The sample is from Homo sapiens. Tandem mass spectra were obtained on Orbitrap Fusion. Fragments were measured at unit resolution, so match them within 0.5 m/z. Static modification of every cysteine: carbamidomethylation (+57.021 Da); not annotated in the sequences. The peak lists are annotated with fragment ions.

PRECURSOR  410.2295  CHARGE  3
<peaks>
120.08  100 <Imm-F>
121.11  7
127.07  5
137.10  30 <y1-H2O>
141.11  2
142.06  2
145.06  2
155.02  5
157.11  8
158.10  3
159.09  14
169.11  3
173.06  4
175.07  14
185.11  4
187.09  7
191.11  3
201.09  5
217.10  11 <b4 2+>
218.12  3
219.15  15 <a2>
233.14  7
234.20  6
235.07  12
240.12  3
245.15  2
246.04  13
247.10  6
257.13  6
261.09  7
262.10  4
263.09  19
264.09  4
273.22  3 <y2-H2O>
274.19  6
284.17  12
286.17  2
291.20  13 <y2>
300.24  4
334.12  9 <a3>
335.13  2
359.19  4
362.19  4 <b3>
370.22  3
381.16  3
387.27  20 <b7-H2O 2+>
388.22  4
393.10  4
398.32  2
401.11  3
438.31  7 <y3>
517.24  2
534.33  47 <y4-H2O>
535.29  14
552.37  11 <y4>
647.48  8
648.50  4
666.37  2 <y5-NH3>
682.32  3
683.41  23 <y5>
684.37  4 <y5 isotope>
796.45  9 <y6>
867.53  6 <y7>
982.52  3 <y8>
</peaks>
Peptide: VFDAIMNFK[Label:13C(6)15N(2)]K[Label:13C(6)15N(2)] (prob. 0.99)
Modifications: a heavy SILAC label on K9 and a heavy SILAC label on K10 | Elemental formula: C45[13C]12H89N9[15N]4O14S | Theoretical neutral mass: 1227.6657 Da | Precursor error: +0.8 ppm | Explained intensity: 55% | Taxon: Homo sapiens